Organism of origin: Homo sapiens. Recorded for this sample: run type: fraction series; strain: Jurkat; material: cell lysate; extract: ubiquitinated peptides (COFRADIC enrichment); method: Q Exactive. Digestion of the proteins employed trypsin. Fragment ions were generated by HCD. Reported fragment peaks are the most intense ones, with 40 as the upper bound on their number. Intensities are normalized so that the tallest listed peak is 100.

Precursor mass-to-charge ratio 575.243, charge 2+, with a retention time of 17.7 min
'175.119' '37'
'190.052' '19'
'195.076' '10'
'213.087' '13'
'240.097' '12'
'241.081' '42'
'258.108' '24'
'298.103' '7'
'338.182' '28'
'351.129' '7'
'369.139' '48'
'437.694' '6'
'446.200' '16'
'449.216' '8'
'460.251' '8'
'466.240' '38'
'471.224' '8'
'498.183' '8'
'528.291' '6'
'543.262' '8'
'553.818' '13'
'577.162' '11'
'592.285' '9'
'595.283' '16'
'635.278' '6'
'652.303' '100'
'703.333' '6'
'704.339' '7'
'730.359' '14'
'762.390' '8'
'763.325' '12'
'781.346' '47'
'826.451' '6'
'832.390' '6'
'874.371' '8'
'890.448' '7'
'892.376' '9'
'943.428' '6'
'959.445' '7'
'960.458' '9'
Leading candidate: [-17.0265]-QEQEGEQYR [near certain, 99%]
Modifications: cyclisation to pyroglutamate on the N-terminus
Chemical formula: C47H68N14O20
Theoretical neutral mass: 1148.4734 Da
Cleavages seen: 7 of 8
Protein: Pleckstrin homology domain-containing family A member 7 (PLEKHA7, Q6IQ23)
Ion assignments: 652.303 [y5]; 369.139 [b3]; 781.346 [y6]; 241.081 [b2]; 466.240 [y3]; 175.119 [y1]; 338.182 [y2]; 258.108 [int. EQ]; 446.200 [y7-18^2+]; 595.283 [y4]; 213.087 [a2]; 240.097 [int. EQ-18]; 892.376 [y7-17]; 449.216 [y3-17]; 498.183 [b4]; 351.129 [b3-18]; 635.278 [y5-17]